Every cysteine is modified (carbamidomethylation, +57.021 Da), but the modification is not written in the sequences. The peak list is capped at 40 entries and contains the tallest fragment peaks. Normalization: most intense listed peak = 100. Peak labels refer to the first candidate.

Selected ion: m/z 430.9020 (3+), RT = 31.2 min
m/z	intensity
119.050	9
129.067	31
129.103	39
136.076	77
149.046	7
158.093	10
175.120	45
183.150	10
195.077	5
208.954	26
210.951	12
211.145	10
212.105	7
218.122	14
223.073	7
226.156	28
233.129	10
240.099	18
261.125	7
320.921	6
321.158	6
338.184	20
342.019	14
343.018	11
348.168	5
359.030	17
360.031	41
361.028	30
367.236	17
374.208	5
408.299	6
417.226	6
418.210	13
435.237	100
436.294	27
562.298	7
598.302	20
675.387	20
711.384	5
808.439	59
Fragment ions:
ion	m/z
y1	175.120
y2	338.184
y3	435.237
y3^2	218.122
y4	598.302
y5	711.384
y6	808.439
y1-NH3	158.093
y2-NH3	321.158
y3-H2O	417.226
y3-NH3	418.210
b2-H2O	240.099
b4-H2O^2	233.129
b5-H2O	562.298
b6-H2O	675.387
internal PL-CO	183.150
internal PL	211.145
internal PK	226.156
internal YP	261.125
internal PLY	374.208
internal PKPL	436.294
imm(Y)	136.076
Rank 1: EQPKPLYPYR
Conf.: 99%
Other candidates: none close
Modifications: none | Molecular formula: C61H91N15O16 | Calculated mass: 1289.6768 Da | Intensity explained: 64% | Protein: Centrosomal protein of 76 kDa (CEP76, Q8TAP6) | Protein positions: 445-454 | Observed mass: 1289.684 Da | Stretches of unproven order: E1-K4

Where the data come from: Source species: Homo sapiens. The technique used to fragment the peptides was HCD.